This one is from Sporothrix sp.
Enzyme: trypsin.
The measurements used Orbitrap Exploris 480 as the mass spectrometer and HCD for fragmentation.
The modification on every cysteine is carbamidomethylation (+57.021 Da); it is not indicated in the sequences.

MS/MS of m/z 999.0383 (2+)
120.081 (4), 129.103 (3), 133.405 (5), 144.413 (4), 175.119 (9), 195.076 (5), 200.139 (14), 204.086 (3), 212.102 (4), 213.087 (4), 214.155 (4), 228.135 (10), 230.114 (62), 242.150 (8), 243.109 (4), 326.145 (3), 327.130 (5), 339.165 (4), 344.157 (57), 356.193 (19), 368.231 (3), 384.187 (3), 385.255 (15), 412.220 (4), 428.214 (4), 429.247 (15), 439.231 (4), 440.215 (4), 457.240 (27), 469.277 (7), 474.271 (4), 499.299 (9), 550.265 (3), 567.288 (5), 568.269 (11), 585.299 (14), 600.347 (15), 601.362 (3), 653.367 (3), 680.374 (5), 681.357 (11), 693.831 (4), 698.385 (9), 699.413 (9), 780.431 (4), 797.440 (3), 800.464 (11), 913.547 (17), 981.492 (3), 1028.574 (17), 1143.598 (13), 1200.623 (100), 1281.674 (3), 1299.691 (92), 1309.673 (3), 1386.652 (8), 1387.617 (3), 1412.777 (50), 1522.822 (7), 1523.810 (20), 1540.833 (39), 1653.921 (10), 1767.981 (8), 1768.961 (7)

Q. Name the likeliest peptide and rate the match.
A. TQNIQIVGDDLTVTNPLR (prob. 99%)

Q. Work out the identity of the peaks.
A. 175.119 [y1], 385.255 [y3], 499.299 [y4], 600.347 [y5], 699.413 [y6], 800.464 [y7], 913.547 [y8], 1028.574 [y9], 1143.598 [y10], 1200.623 [y11], 1299.691 [y12], 1412.777 [y13], 1540.833 [y14], 1653.921 [y15], 230.114 [b2], 344.157 [b3], 457.240 [b4], 585.299 [b5], 698.385 [b6], 368.231 [y3-NH3], 1281.674 [y12-H2O], 1522.822 [y14-H2O], 1523.810 [y14-NH3], 212.102 [b2-H2O], 213.087 [b2-NH3], 326.145 [b3-H2O], 327.130 [b3-NH3], 439.231 [b4-H2O], 440.215 [b4-NH3], 567.288 [b5-H2O], 568.269 [b5-NH3], 680.374 [b6-H2O], 681.357 [b6-NH3], 780.431 [b7-NH3], 429.247 [a4], 200.139 [int(NI-CO)], 214.155 [int(IQ-CO)], 228.135 [int(NI)], 242.150 [int(IQ)], 243.109 [int(QN)], 356.193 [int(QNI)], 412.220 [int(VTNP)], 469.277 [int(NIQI)]